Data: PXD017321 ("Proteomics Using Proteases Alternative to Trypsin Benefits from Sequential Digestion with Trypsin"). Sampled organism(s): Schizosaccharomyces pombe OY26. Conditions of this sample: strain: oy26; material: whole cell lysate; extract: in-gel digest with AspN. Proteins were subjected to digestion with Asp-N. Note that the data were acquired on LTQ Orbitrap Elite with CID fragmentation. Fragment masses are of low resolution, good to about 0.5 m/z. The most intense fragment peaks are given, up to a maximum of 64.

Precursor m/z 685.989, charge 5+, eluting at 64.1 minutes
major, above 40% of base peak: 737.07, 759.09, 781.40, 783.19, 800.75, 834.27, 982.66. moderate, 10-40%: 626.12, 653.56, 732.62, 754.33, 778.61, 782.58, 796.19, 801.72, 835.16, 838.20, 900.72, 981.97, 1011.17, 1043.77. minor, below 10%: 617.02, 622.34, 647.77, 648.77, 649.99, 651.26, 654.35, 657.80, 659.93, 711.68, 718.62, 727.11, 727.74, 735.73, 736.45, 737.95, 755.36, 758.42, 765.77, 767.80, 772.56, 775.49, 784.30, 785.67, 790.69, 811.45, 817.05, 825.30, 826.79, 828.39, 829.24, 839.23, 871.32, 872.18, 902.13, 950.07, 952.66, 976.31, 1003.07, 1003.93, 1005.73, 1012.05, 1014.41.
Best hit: KVAPSPFAQPKAAKTTKNPLFVSRPRSFGIGQ (prob. 0.90)
Mods: none; Calculated mass: 3424.9096 Da; Explained intensity: 26%; Precursor neutral mass: 3424.909 Da; Residues whose order the peaks leave open: K1-P4, S5-F7, A8-Q9, P10-K11, A12-K17, N18-P19, L20-Q32
Peak assignments: 732.62: y13^2+; 838.20: y15^2+; 759.09: y21^3+; 834.27: y23^3+; 900.72: y25^3+; 1011.17: y28^3+; 781.40: b8-17 or y14^2+; 981.97: b19^2+ or y27^3+